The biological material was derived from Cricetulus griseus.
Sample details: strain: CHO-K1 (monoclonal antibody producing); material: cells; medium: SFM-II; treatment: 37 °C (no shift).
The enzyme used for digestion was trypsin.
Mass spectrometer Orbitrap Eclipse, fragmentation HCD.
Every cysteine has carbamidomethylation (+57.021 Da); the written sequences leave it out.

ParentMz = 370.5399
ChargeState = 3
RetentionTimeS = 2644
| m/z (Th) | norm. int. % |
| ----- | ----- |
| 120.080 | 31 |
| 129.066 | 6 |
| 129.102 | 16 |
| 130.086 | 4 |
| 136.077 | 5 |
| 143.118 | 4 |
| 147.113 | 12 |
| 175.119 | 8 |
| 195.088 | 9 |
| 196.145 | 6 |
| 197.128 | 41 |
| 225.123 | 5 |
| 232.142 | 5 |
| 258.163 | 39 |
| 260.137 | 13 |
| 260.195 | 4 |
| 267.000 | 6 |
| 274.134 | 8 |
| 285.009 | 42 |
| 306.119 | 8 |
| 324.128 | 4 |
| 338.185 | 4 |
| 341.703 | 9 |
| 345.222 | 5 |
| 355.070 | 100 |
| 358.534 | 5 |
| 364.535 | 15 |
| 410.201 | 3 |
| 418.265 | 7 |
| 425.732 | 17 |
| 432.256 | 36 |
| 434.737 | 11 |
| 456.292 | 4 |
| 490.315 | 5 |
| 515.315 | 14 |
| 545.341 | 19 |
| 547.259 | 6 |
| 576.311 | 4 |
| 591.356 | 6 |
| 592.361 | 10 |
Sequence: QLEGHLSLGR
Confidence: near certain
Mods: none; Molecular formula: C47H80N16O15; Calculated monoisotopic mass: 1108.5989 Da; Mass error: -0.9 ppm; Bonds covered: 7 of 9; Precursor neutral mass: 1108.598 Da; Residues whose order the peaks leave open: Q1-L2, E3-G4
Fragment assignments:
175.119: y_1
232.142: y_2
345.222: y_3
432.256: y_4
545.341: y_5
341.703: y_6++
434.737: y_8++
425.732: y_8-H2O++
225.123: b_2-NH3
410.201: b_4-H2O
547.259: b_5-H2O
274.134: b_5-H2O++
364.535: precursor-H2O+++
306.119: int EGH-H2O
324.128: int EGH
338.185: int HLS